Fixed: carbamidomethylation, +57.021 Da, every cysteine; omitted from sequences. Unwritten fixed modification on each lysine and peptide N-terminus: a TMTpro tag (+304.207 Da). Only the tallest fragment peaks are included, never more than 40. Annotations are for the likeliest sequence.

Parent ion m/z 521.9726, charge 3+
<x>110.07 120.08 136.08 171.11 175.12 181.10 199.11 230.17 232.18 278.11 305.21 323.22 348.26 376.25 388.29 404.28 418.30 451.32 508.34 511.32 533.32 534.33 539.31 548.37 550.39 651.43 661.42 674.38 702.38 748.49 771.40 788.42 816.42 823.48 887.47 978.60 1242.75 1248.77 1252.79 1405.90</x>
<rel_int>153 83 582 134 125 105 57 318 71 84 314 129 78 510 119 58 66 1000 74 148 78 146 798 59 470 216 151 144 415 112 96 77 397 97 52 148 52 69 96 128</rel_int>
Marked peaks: 451.32 is y1 +K, 550.39 is y2 +V, 651.43 is y3 +T, 748.49 is y4 +P, 376.25 is b1 +A, 539.31 is b2 +Y, 702.38 is b3 +Y, 816.42 is b4 +N, 348.26 is a1, 511.32 is a2, 674.38 is a3, 788.42 is a4, 171.11 is internal PT-CO, 181.10 is internal PT-H2O, 199.11 is internal PT, 278.11 is internal YN, 136.08 is Imm-Y, 305.21 is whole tag
Hits:
1. AYYNPTVK (99%)
PTMs: only the fixed ones; Share of listed intensity explained: 70%; Backbone bonds with an ion: 7 of 7; Source protein: Disintegrin and metalloproteinase domain-containing protein 17 (Adam17, Q9Z0F8); Residues: 368-375; Protein's organism: Mus musculus; Observed mass: 1562.896 Da; Order not fixed by the main ion series: none

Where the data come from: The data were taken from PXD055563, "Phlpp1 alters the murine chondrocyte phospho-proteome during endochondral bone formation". The sample was obtained from Mus musculus. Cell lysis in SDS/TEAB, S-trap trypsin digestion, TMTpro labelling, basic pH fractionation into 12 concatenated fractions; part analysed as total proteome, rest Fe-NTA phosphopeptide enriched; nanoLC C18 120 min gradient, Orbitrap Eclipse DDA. The sample: material: chondrocytes; extract: total protein (unenriched); fraction: 01. Protein cleavage by trypsin.